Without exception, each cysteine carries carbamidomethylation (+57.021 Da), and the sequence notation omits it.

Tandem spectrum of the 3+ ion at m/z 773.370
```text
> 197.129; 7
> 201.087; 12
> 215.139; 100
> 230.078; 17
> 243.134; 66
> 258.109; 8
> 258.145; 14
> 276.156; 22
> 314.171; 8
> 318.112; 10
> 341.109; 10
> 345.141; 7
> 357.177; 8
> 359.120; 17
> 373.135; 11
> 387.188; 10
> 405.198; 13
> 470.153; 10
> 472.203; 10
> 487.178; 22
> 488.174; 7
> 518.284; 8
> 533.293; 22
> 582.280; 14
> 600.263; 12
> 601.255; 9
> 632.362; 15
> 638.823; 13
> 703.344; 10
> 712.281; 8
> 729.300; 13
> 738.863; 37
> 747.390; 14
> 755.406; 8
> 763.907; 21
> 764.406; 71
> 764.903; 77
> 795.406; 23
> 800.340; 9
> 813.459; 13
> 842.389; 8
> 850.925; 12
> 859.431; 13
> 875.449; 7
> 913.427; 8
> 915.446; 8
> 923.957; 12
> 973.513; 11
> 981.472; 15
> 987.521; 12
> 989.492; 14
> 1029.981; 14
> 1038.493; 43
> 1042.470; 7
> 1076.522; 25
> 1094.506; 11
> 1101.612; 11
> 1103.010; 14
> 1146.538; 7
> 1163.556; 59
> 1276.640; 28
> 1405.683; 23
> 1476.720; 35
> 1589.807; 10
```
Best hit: LENDEQIAELSSNQDVKEEK (0.99)
Modified residues: none
Molecular formula: C95H156N26O41
Explained intensity: 75%
From protein: Bifunctional protein PutA (putA, A0A6L9JJ78)
Location: 44-63
Protein's organism: Photorhabdus laumondii
Matched peaks: AE internal at 201.087, a2 at 215.139, ND internal at 230.078, b2 at 243.134, EQ internal at 258.109, y2-H2O at 258.145, y2 at 276.156, IAE internal at 314.171, END-H2O internal at 341.109, b3 at 357.177, END internal at 359.120, DEQ internal at 373.135, y3-H2O at 387.188, y3 at 405.198, b4 at 472.203, NDEQ internal at 487.178, NDEQ internal isotope at 488.174, y4 at 533.293, y10^2+ at 582.280, y5 at 632.362, y11^2+ at 638.823, y12^2+ at 703.344, b6-NH3 at 712.281, b6 at 729.300, y13^2+ at 738.863, y6 at 747.390, y14^2+ at 795.406, b7 at 842.389, y15-NH3^2+ at 850.925, y15^2+ at 859.431, y7 at 875.449, b8 at 913.427, y16-NH3^2+ at 915.446, y16^2+ at 923.957, y17^2+ at 981.472, y8 at 989.492, y18-NH3^2+ at 1029.981, y18^2+ at 1038.493, b9 at 1042.470, y9 at 1076.522, y19-NH3^2+ at 1094.506, y19^2+ at 1103.010, y10-NH3 at 1146.538, y10 at 1163.556, y11 at 1276.640, y12 at 1405.683, y13 at 1476.720, y14 at 1589.807

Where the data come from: Sampled organism(s): Photorhabdus laumondii. Cleavage enzyme: trypsin. For these measurements the instrument was Q Exactive.